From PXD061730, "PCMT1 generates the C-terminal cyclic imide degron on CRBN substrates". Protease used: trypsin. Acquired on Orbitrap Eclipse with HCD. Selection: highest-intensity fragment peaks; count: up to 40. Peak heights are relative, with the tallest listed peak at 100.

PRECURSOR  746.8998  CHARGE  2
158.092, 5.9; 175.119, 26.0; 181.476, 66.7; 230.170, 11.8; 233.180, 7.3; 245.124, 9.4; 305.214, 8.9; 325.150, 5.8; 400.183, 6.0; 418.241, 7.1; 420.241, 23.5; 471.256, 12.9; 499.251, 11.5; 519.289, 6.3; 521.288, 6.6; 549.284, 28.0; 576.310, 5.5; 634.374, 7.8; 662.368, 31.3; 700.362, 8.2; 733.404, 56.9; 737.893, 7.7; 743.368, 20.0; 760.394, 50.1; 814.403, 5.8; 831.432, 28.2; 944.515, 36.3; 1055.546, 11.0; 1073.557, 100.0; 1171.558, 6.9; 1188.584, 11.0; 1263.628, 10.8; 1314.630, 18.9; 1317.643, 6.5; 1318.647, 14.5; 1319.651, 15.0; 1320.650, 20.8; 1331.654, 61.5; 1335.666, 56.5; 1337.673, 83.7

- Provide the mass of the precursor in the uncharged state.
  1491.785 Da, obtained as 2 × (m/z − 1.00728).

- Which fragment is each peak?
  y1-17 158.092; y1 175.119; y2-17 245.124; tag ion 305.214; internal PSGTG 400.183; y4 418.241; b1 420.241; internal PSGTGV 499.251; y5 519.289; a2 521.288; b2 549.284; y6 576.310; a3 634.374; b3 662.368; b4 733.404; precursor-18(2+) 737.893; y8-17 743.368; y8 760.394; y9-17 814.403; y9 831.432; y10 944.515; y11-18 1055.546; y11 1073.557

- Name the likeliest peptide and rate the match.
  [+304.2071]-DELAPSGTGVSR
Estimated confidence: 99%

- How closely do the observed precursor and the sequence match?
  The calculated m/z comes out at 746.9000, for an error of -0.2 ppm.

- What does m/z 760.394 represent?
  The ion y8 accounts for m/z 760.394: the last 8 residues (PSGTGVSR), charge 1+.